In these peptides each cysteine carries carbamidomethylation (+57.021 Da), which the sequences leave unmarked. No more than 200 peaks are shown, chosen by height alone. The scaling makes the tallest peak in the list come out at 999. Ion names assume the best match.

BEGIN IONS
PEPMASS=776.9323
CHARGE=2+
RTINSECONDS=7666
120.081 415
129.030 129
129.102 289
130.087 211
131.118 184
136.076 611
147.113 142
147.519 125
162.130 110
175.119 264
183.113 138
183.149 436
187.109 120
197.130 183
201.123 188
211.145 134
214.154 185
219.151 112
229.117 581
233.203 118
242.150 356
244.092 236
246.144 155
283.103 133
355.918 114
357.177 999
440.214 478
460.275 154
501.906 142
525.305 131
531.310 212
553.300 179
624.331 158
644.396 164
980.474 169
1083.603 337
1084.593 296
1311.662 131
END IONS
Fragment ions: 357.177 is b_3; 229.117 is b_2; 440.214 is internal-PIND; 1083.603 is y_10; 129.102 is y_1-18; 531.310 is y_5; 130.087 is y_1-17; 201.123 is a_2; 553.300 is internal-PINDI; 644.396 is y_6; 624.331 is internal-PINDIA; 460.275 is y_4; 147.113 is y_1
Assignment: LDQLPINDIALEAK
Probability correct: 99%
Chemical formula: C69H117N17O23; Monoisotopic mass: 1551.8508 Da; Mass error: -0.5 ppm; Intensity explained: 44%; From protein: Phage protein (PMI0516, B4EV49); Location: 99-112; Precursor neutral mass: 1551.850 Da; Order not shown by the fragments: L1-D2, P5-D8, L11-A13

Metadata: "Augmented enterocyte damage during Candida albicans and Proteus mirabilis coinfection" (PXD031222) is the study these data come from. Species listed for the study: Candida albicans and Proteus mirabilis HI4320. Experimental condition: strain: HI4320; medium: KBM cell culture medium; treatment: none (unconditioned medium); time: 5 h. The digesting enzyme was trypsin. MS used: Q Exactive HF.